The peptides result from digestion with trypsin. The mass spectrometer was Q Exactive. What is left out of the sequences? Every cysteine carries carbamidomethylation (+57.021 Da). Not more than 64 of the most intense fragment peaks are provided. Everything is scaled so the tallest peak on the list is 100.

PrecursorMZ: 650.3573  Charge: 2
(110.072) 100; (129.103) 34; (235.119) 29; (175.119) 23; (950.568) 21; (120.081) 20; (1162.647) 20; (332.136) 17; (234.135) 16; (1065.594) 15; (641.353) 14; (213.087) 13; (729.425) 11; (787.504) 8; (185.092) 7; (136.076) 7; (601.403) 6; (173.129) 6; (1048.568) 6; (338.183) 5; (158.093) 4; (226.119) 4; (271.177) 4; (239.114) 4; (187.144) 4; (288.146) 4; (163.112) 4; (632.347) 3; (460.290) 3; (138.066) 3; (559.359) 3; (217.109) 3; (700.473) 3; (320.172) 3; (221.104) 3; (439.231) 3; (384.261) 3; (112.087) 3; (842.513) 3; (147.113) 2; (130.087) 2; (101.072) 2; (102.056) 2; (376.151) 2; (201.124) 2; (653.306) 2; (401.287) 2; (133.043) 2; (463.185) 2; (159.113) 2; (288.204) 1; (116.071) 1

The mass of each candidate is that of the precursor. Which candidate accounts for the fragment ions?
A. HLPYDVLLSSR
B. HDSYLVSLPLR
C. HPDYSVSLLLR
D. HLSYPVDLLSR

C
The number of matched b and y ions is 2 for A, 3 for B, 10 for C and 3 for D.

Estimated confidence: 99%
Annotated peaks: 110.07: immonium H, 112.09: immonium R-NH3, 136.08: immonium Y, 158.09: y1-NH3, 173.13: SL-CO internal, 175.12: y1, 185.09: PD-CO internal, 201.12: SL internal, 213.09: PD internal, 217.11: b2-H2O, 235.12: b2, 271.18: y2-NH3, 288.20: y2, 332.14: b3-H2O, 376.15: PDY internal, 384.26: y3-NH3, 401.29: y3, 463.19: PDYS internal, 601.40: y5, 641.35: parent-H2O(2+), 700.47: y6, 787.50: y7, 950.57: y8, 1048.57: y9-NH3, 1065.59: y9, 1162.65: y10